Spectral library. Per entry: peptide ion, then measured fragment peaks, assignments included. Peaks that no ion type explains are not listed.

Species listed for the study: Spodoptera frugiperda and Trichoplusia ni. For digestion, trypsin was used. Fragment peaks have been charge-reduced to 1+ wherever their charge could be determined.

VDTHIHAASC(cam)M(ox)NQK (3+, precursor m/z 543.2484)
110.072: 44 immonium H,
129.102: 100 y1-H2O,
130.086: 21 y1-NH3,
133.043: 5 immonium C(cam),
147.113: 31 y1,
187.108: 23 a2,
215.102: 22 b2,
372.187: 5 y3-NH3,
389.215: 8 y3,
453.208: 10 b4,
472.253: 6 y4-CH4SO,
536.250: 6 y4,
566.293: 8 b5,
632.281: 12 y5-CH4SO,
675.356: 18 a6,
685.341: 7 b6-H2O,
696.282: 6 y5,
703.355: 6 b6,
719.313: 21 y6-CH4SO,
746.394: 7 a7,
774.391: 13 b7,
783.311: 17 y6,
790.350: 19 y7-CH4SO,
854.349: 15 y7,
861.387: 20 y8-CH4SO,
925.383: 13 y8,
998.446: 31 y9-CH4SO,
1062.444: 23 y9,
1111.529: 8 y10-CH4SO,
1175.526: 4 y10,
1248.589: 5 y11-CH4SO,
1312.588: 8 y11,
1349.639: 14 y12-CH4SO,
1413.636: 4 y12,
1464.664: 9 y13-CH4SO
Posterior probability: 99%

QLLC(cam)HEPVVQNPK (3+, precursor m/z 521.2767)
110.072: 68 immonium H,
129.102: 100 y1-H2O,
130.086: 21 y1-NH3,
133.043: 19 immonium C(cam),
147.113: 35 y1,
214.155: 23 a2,
224.139: 14 b2-H2O,
225.123: 5 b2-NH3,
226.155: 13 y2-H2O,
242.150: 5 b2,
244.165: 53 y2,
296.197: 6 internal PVV,
337.223: 7 b3-H2O,
341.179: 25 y3-NH3,
358.209: 27 y3,
411.180: 11 internal LC(cam)H,
427.139: 20 internal C(cam)HE,
468.255: 7 y4-H2O,
469.241: 20 y4-NH3,
486.267: 19 y4,
497.253: 19 b4-H2O,
538.299: 13 internal PVVQN,
540.222: 11 internal LC(cam)HE,
585.336: 57 y5,
634.312: 43 b5-H2O,
635.297: 12 b5-NH3,
652.324: 7 b5,
684.402: 17 y6,
763.353: 27 b6-H2O,
764.336: 33 b6-NH3,
781.456: 78 y7,
860.407: 15 b7-H2O,
861.395: 7 b7-NH3,
892.487: 5 y8-H2O,
910.502: 7 y8,
959.474: 6 b8-H2O,
1189.570: 8 y10-H2O,
1207.590: 6 y10
Posterior probability: 99%